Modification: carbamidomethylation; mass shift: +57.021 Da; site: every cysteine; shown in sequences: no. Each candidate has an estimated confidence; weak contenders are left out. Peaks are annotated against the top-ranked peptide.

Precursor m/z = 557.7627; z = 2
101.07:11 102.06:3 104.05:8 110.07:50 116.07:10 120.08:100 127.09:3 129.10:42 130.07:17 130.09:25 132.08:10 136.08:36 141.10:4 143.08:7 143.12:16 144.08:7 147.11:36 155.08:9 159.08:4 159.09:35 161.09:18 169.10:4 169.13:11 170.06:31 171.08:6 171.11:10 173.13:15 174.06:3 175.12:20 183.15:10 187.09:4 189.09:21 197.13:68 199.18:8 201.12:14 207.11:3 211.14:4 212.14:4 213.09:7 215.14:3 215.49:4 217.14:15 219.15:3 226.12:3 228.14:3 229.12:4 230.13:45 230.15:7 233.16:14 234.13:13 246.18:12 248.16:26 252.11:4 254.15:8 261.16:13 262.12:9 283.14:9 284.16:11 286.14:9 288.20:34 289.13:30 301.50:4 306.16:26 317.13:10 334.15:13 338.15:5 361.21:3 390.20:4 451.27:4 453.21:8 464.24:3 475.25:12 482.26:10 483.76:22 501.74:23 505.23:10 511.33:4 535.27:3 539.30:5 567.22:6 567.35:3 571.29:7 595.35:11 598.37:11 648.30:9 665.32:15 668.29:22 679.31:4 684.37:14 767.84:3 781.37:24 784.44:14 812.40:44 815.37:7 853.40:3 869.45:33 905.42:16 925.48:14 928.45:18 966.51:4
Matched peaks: 102.06: imm(E), 120.08: imm(F), 129.10: y1-H2O, 130.09: y1-NH3, 136.08: imm(Y), 147.11: y1, 159.09: imm(W), 306.16: a2, 334.15: b2, 390.20: y3, 505.23: y4, 668.29: y5, 781.37: y6, 928.45: y7
First choice: WFIYDENK - 0.95
Modifications: none | Molecular formula: C54H71N11O15 | Calculated monoisotopic mass: 1113.5131 Da | Mass error: -2.0 ppm | Matched intensity: 28% | Bond coverage: 6 of 7 | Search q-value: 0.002 | Organism: Gallus gallus | Measured neutral mass: 1113.511 Da

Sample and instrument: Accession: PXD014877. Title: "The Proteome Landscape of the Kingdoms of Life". Sample conditions: organism: Gallus gallus; fraction: high-pH fraction 7. Digestion was done with trypsin. The instrument was Q Exactive, and the fragmentation method was HCD.